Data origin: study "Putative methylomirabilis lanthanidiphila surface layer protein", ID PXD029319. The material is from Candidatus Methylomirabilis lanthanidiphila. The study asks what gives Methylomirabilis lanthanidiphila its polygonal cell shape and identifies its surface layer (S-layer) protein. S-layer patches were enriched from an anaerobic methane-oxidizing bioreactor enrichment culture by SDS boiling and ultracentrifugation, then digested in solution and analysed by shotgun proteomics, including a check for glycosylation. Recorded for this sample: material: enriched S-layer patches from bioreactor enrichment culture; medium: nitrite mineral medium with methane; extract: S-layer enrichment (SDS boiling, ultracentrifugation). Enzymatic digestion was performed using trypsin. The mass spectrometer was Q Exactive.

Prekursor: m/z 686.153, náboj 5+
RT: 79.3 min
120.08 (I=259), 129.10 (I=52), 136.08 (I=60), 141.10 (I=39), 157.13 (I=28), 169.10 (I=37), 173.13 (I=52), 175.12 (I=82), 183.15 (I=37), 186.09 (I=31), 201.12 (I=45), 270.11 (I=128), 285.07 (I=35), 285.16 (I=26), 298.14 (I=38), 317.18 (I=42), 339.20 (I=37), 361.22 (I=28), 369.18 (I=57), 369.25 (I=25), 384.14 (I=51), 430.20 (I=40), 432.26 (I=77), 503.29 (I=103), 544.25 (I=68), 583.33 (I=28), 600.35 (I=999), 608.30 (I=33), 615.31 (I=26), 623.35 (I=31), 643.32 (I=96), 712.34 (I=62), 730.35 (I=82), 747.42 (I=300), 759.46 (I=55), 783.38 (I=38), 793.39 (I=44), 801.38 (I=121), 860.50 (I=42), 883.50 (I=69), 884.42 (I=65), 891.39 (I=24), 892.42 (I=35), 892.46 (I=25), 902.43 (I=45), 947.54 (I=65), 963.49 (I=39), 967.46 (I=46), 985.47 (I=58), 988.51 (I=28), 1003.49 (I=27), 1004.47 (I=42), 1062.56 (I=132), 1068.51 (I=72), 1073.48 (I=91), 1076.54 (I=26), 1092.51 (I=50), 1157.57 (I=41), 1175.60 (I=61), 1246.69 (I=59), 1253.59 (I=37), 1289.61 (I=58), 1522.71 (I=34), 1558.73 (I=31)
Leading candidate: RSADGGVSATTTANPGDPLQANVAIDSLFPAASVR, very high, 99%
PTMs: none | Chemical formula: C145H236N44O52 | Calculated monoisotopic mass: 3425.7175 Da | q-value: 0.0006 | From protein: IPTL-CTERM protein sorting domain-containing protein (MELA_00855, A0A564ZIL9) | Species: Candidatus Methylomirabilis | Stretches of unproven order: R1-D4, T12-N14, P15-D17, P18-V23, A24-I25, S33-V34
Ion assignments:
175.12 y1
361.22 y3
432.26 y4
503.29 y5
600.35 y6
747.42 y7
860.50 y8
947.54 y9
1062.56 y10
1246.69 y12
430.20 b4
544.25 b6
643.32 b7
730.35 b8
801.38 b9
902.43 b10
1003.49 b11
1289.61 b14
1558.73 b17
583.33 y6-NH3
712.34 b8-H2O
783.38 b9-H2O
884.42 b10-H2O
985.47 b11-H2O
1157.57 b13-H2O
141.10 int PA-CO
169.10 int PA
173.13 int SL-CO
186.09 int AN
201.12 int SL
270.11 int PGD
285.16 int ANV
339.20 int PLQ
608.30 int PGDPLQ
623.35 int PLQANV